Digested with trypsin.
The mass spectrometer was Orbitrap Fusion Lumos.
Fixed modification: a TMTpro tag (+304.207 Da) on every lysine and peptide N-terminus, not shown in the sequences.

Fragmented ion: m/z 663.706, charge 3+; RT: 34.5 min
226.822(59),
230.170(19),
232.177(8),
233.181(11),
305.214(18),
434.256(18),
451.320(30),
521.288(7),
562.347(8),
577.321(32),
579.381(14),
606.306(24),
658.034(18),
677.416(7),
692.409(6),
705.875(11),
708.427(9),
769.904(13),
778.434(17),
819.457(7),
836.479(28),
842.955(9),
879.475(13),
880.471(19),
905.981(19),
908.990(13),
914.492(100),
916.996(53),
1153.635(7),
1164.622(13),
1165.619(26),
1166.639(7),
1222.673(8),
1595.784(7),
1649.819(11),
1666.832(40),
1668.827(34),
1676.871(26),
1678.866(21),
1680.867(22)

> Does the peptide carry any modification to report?
No, none to report.

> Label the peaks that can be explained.
ion	m/z
y1	451.320
y2	579.381
y3	708.427
y4	836.479
y6 2+	692.409
y8 2+	778.434
b1	434.256
b3	606.306
b5	1153.635
b5 2+	577.321
b7 2+	705.875
b8 2+	769.904
y2-NH3	562.347
y4-NH3	819.457
parent-NH3 3+	658.034
tag ion	305.214

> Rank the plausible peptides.
EGDKDQEQK
Est. probability: 99%

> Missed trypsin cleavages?
1; cleavage was missed after K4.

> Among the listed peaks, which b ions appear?
b1, b3, b5, b7 and b8.

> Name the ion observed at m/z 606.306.
m/z 606.306 = b3; the first 3 residues (EGD), charge 1+.